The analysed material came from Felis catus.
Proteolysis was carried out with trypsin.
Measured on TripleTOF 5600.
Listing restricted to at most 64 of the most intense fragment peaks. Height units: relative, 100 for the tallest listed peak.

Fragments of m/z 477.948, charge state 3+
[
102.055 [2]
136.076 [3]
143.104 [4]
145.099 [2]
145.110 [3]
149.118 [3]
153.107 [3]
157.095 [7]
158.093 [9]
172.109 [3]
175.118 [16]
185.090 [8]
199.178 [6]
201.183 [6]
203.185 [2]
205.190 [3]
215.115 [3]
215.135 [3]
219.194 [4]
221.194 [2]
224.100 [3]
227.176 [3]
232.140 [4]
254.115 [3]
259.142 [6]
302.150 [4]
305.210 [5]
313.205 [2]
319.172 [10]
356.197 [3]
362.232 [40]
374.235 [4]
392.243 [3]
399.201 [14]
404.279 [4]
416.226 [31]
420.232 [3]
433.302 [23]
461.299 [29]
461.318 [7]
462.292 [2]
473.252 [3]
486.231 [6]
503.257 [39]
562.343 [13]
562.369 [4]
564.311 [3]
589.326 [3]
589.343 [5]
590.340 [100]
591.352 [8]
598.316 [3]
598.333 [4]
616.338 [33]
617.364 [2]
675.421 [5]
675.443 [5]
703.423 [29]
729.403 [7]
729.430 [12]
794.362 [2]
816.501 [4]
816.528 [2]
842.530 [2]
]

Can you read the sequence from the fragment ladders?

Precursor: m/z 477.948; charge: 3+; neutral mass: 1430.822 Da.

Stepping through the y ions from the C-terminus, beginning from water plus a proton (19.018):
y1 175.118: +156.100 = R
y2 232.140: +57.022 = G
y3 319.172: +87.032 = S
y4 416.226: +97.054 = P
y5 503.257: +87.031 = S
y6 616.338: +113.081 = L/I
y7 729.430: +113.092 = L/I
Whole peptide (MH+) minus the last y ion: 702.40 = residues not identified by this step

From the N-terminus, the b series, with one proton (1.007) as its origin:
b1 362.232: +361.225 = G with the terminal +304.21
b2 461.299: +99.067 = V
b3 590.340: +129.041 = E
b4 703.423: +113.083 = L/I
b5 816.501: +113.078 = L/I

The assignment is [iTRAQ8plex]-GVEILLSPSGR, and calculation gives its mass as 1430.840 Da. The steps do not tell L from I, so the letters chosen there are not shown by the ladders.

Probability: 99%
Explained peaks: 102.055: imm(E); 157.095: SP-CO internal; 158.093: y1-NH3; 175.118: y1; 185.090: SP internal; 199.178: IL-CO internal; 215.115: y2-NH3; 227.176: IL internal; 232.140: y2; 302.150: y3-NH3; 305.210: whole tag; 319.172: y3; 362.232: b1; 399.201: y4-NH3; 416.226: y4; 433.302: a2; 461.299: b2; 486.231: y5-NH3; 503.257: y5; 562.343: a3; 590.340: b3; 598.333: y6-H2O; 616.338: y6; 703.423: b4; 729.430: y7; 816.501: b5